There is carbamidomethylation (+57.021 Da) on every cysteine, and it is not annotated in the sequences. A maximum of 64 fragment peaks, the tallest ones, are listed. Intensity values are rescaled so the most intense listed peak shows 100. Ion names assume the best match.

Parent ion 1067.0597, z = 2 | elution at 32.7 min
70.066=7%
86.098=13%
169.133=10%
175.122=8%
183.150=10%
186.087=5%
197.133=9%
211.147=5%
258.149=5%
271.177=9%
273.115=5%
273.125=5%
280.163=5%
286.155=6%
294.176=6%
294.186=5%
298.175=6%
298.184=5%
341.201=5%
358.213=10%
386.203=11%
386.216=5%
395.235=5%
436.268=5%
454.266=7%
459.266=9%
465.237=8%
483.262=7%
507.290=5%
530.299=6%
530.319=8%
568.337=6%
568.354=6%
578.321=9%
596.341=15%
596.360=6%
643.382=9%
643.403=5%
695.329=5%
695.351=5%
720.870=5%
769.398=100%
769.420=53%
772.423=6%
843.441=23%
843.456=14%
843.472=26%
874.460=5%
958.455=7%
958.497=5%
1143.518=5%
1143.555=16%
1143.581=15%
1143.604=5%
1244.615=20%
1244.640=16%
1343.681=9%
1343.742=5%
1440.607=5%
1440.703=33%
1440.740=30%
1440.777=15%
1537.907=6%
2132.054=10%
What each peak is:
| m/z | ion |
|---|---|
| 70.066 | imm(P) |
| 86.098 | imm(L/I) |
| 175.122 | y1 |
| 186.087 | b3 |
| 280.163 | int(LSP-H2O) |
| 286.155 | y2-NH3 |
| 298.175 | int(LSP) |
| 386.203 | b5 |
| 459.266 | y4 |
| 465.237 | b6-H2O |
| 483.262 | b6 |
| 530.299 | y5 |
| 578.321 | b7-H2O |
| 596.341 | b7 |
| 643.382 | y6 |
| 720.870 | y14^2+ |
| 769.398 | y15^2+ |
| 772.423 | y7 |
| 843.472 | y8 |
| 874.460 | y17^2+ |
| 958.497 | y9 |
| 1143.581 | y11 |
| 1244.615 | y12 |
| 1343.681 | y13 |
| 1440.740 | y14 |
Possible sequences: {"GAGLSPLPPVTGQDAELAGVQR": "confident, 99%"}
Theoretical neutral mass: 2132.1226 Da | Precursor mass error: -8.3 ppm | Organism: Streptomyces globisporus

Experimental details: Organism of origin: Streptomyces globisporus. Mycelium sonicated in ammonium bicarbonate, TCA/acetone precipitation, DTT reduction, iodoacetamide alkylation, trypsin/LysC digestion; microflow C18 LC (90 min gradient) on a TripleTOF 5600, positive ESI, data-dependent acquisition. Recorded for this sample: material: mycelium; setting: rhizosphere isolate of wild medicinal plants; medium: ISP-4 broth; time: 3 days growth; extract: intracellular proteins, tryptic digest. Enzymatic digestion was performed using trypsin. Which instrument? TripleTOF 5600.